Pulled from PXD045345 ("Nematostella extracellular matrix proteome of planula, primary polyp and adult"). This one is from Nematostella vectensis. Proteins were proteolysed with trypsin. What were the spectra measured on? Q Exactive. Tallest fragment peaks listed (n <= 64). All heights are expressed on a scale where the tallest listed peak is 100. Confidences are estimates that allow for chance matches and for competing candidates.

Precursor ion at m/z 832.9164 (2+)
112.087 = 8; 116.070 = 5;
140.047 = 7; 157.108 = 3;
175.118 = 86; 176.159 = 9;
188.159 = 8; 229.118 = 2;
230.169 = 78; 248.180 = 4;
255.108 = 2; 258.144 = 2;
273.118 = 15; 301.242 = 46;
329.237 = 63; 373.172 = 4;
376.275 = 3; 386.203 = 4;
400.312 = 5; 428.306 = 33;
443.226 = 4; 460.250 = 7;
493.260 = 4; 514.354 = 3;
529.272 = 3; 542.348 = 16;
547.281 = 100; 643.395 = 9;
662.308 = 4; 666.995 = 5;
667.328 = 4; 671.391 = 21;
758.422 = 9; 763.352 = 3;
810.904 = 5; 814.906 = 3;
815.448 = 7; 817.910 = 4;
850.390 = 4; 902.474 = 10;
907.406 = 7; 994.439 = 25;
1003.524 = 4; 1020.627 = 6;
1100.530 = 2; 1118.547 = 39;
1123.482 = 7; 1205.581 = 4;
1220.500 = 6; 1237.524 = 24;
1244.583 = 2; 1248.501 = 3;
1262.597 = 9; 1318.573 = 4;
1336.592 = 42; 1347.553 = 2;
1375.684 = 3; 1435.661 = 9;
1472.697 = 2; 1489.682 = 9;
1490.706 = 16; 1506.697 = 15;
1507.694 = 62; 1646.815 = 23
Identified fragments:
| m/z | ion |
|---|---|
| 175.12 | y1 +R |
| 460.25 | y4 +GLD |
| 547.28 | y5 +S |
| 662.31 | y6 +D |
| 763.35 | y7 +T |
| 850.39 | y8 +S |
| 907.41 | y9 +G |
| 994.44 | y10 +S |
| 1123.48 | y11 +E |
| 1237.52 | y12 +N |
| 1336.59 | y13 +V |
| 329.24 | b1 +(tmt)-V |
| 428.31 | b2 +V |
| 542.35 | b3 +N |
| 671.39 | b4 +E |
| 758.42 | b5 +S |
| 815.45 | b6 +G |
| 902.47 | b7 +S |
| 1003.52 | b8 +T |
| 1118.55 | b9 +D |
| 1205.58 | b10 +S |
| 1262.60 | b11 +G |
| 1375.68 | b12 +L |
| 1490.71 | b13 +D |
| 157.11 | y1-H2O |
| 273.12 | y2-NH3 |
| 386.20 | y3-NH3 |
| 443.23 | y4-NH3 |
| 529.27 | y5-H2O |
| 373.17 | y7-H2O++ |
| 1220.50 | y12-NH3 |
| 1318.57 | y13-H2O |
| 1100.53 | b9-H2O |
| 1244.58 | b11-H2O |
| 1472.70 | b13-H2O |
| 301.24 | a1 |
| 400.31 | a2 |
| 514.35 | a3 |
| 643.40 | a4 |
| 229.12 | int(LD) |
| 258.14 | int(SGL) |
| 112.09 | immonium R-NH3 |
| 230.17 | tag ion |
Likeliest peptide: (tmt)-VVNESGSTDSGLDR
Conf.: 99%
Next best: none found
Molecular formula: C64[13C]4H114N19[15N]O28; Precursor error: -2.0 ppm; Matched intensity: 79%; Stretches of unproven order: none